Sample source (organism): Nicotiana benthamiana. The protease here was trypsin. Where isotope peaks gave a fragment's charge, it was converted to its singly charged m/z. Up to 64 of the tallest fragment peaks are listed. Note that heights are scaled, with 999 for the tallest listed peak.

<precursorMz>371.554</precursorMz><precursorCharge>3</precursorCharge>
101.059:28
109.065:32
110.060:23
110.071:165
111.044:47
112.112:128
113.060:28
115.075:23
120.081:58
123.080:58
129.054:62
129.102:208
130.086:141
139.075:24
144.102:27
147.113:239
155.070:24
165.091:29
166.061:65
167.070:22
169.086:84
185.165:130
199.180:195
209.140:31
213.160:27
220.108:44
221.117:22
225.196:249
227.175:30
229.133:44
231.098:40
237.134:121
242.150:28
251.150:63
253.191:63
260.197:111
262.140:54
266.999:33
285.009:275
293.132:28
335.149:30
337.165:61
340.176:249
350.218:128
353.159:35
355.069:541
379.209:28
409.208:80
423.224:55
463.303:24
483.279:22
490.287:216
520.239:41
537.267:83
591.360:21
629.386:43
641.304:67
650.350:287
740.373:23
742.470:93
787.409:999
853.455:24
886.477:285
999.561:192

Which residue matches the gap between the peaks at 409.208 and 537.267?
The gap comes to 128.059. The residue that fits is glutamine (Q), residue mass 128.059.

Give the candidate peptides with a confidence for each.
LLVHLQFDK (prob. 0.99)

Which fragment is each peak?
110.071 [immonium H] | 120.081 [immonium F] | 129.102 [y1-H2O] | 130.086 [y1-NH3] | 147.113 [y1] | 185.165 [LV-CO internal] | 199.180 [a2] | 209.140 [VH-CO internal] | 213.160 [LV internal] | 227.175 [b2] | 237.134 [VH internal] | 242.150 [LQ internal] | 251.150 [HL internal] | 262.140 [y2] | 350.218 [LVH internal] | 379.209 [HLQ internal] | 409.208 [y3] | 463.303 [b4] | 520.239 [y4-NH3] | 537.267 [y4] | 650.350 [y5] | 787.409 [y6] | 886.477 [y7] | 999.561 [y8]